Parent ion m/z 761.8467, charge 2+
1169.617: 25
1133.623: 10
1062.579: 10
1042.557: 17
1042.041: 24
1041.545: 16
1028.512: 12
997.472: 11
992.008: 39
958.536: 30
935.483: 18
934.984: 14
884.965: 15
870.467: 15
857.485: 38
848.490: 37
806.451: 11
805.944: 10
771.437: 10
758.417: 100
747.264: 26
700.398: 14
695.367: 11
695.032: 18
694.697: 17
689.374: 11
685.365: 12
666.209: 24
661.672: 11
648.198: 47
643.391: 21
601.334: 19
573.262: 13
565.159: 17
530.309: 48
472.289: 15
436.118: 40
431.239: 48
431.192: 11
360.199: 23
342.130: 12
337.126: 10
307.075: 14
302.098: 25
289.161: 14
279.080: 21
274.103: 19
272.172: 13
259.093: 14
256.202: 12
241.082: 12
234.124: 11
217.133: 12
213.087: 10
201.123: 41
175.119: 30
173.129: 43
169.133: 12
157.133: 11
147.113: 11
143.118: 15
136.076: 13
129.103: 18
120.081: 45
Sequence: C(pyrocam)YEETVDIVAANR (75%); or none of these (25%)
Marked peaks: 175.119 y1 +R, 289.161 y2 +N, 360.199 y3 +A, 431.239 y4 +A, 530.309 y5 +V, 643.391 y6 +I, 758.417 y7 +D, 857.485 y8 +V, 958.536 y9 +T, 307.075 b2 +C(pyrocam)Y, 436.118 b3 +E, 565.159 b4 +E, 666.209 b5 +T, 648.198 b5-H2O, 747.264 b6-H2O, 279.080 a2, 173.129 internal TV-CO, 201.123 internal TV, 241.082 internal EE-H2O, 259.093 internal EE, 136.076 Y immonium

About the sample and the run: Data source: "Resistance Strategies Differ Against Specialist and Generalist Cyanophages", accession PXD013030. Experimental condition: organism: Synechococcus; treatment: cyanophage infection. The enzyme used for digestion was trypsin. The mass spectrometer used was Q Exactive, with HCD as the fragmentation method.